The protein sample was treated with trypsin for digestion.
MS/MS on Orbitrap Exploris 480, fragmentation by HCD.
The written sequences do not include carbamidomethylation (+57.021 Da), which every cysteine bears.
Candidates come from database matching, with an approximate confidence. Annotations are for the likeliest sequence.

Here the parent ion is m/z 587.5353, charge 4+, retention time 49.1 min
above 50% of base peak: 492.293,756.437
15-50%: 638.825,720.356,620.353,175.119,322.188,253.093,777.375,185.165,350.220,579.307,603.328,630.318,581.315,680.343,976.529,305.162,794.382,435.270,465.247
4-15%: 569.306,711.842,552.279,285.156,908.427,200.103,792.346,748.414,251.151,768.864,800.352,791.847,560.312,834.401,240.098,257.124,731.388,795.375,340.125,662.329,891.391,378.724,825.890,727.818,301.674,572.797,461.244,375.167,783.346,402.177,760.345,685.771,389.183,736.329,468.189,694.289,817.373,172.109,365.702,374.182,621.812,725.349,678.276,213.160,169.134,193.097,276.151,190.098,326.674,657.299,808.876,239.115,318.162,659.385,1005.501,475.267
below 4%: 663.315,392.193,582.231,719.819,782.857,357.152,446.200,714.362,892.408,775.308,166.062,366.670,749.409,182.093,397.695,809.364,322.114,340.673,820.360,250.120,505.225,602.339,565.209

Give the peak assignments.
y1+ = 175.119; a2+ = 185.165; b2+ = 213.160; internal IH = 251.151; internal HD = 253.093; internal QQ = 257.124; y2-NH3+ = 305.162; internal HDS-H2O = 322.114; y2+ = 322.188; internal HDS = 340.125; b6++ = 340.673; b3+ = 350.220; internal QNN = 357.152; b7-NH3++ = 389.183; b7++ = 397.695; y3+ = 435.270; b8-NH3++ = 446.200; b4+ = 465.247; internal HDSQ = 468.189; y4-NH3+ = 475.267; y4+ = 492.293; b5+ = 552.279; y9-NH3++ = 572.797; y9++ = 581.315; y5-NH3+ = 603.328; y5+ = 620.353; y10-NH3++ = 630.318; y10++ = 638.825; b6-H2O+ = 662.329; b6-NH3+ = 663.315; b6+ = 680.343; y11-NH3++ = 711.842; y11++ = 720.356; b12-NH3++ = 727.818; y6-NH3+ = 731.388; b12++ = 736.329; y6+ = 748.414; y12-NH3++ = 768.864; y12++ = 777.375; b13-NH3++ = 791.847; b13-NH3++ isotope = 792.346; b7+ = 794.382; y13-NH3++ = 825.890; y13++ = 834.401; b8-NH3+ = 891.391; b8+ = 908.427

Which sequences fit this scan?
VIHDSQNNYDREQQQGLFR
Confidence: very strong, 99%
Lower-ranked matches: none

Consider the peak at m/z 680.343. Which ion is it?
The signal at m/z 680.343 is annotated b6+: the first 6 residues (VIHDSQ), charge 1+.

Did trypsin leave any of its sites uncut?
The sequence shows 1: after R11.

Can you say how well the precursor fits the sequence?
m/z calculated: 587.5348. Resulting error: +0.8 ppm.